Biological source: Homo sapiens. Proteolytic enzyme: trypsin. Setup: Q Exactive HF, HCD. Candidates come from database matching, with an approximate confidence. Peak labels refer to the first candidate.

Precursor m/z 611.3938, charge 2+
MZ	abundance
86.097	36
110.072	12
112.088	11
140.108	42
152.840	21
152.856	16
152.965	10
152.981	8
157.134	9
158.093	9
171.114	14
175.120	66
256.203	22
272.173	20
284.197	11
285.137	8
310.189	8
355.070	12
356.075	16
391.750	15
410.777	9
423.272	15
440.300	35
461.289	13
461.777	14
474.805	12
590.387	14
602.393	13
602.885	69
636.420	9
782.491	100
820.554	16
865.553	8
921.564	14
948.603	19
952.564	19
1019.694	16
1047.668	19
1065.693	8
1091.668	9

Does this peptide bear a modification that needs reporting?
Yes, the following: propionylation on K7.

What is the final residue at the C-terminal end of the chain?
Arginine, written R.

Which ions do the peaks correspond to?
y1 175.120, y6 782.491, y6^2 391.750, b2 171.114, b3 284.197, b4 440.300, b6 636.420, b7^2 410.777, b8 948.603, b8^2 474.805, b9 1047.668, y1-17 158.093, y7-17 921.564, y7-17^2 461.289, y9-17 1091.668, b4-17 423.272, a3 256.203, precursor-18^2 602.393, precursor-17^2 602.885, Imm-L/I 86.097, Imm-R-17 112.088

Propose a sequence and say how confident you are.
LGLRPVK(prop)QVR - probable, 90%

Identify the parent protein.
Large ribosomal subunit protein mL53 (MRPL53, Q96EL3), residues 8 to 17.

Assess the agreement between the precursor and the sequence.
The calculated m/z comes out at 611.3931, for an error of +1.1 ppm.